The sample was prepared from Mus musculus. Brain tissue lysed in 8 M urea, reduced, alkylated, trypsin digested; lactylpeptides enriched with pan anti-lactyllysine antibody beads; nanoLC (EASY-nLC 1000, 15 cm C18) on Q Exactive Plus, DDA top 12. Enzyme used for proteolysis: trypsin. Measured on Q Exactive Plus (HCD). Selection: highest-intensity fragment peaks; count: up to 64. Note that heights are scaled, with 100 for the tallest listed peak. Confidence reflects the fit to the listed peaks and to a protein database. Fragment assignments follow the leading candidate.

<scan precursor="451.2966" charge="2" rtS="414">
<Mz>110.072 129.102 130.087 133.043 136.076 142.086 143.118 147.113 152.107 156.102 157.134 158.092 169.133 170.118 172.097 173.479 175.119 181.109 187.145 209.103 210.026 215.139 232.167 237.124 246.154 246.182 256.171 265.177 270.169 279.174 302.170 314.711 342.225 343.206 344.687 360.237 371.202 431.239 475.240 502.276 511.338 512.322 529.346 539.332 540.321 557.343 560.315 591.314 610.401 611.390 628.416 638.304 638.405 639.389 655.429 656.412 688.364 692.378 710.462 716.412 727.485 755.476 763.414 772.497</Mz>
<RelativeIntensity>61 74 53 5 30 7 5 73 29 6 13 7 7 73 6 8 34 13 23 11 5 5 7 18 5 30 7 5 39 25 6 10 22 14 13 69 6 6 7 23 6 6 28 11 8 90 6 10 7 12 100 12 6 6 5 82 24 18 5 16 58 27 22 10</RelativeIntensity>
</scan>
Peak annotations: y1 = 147.113, y2 = 246.182, b3 = 343.206, b4 = 557.343, b4++ = 279.174, b5 = 656.412, b6 = 755.476, y1-H2O = 129.102, y1-NH3 = 130.087, y5-H2O++ = 314.711, y6-H2O = 727.485, b4-H2O = 539.332, b4-NH3 = 540.321, b4-H2O++ = 270.169, b5-H2O = 638.405, b5-NH3 = 639.389, a4 = 529.346, a5 = 628.416
What it could be:
1) RVSK[hydroxyisobutyryl]VVK (confidence 0.90)
Modified residues: hydroxyisobutyrylation on K4
Calculated monoisotopic mass: 900.5757 Da
Precursor error: +3.3 ppm
Explained intensity: 51%
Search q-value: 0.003
Precursor neutral mass: 900.579 Da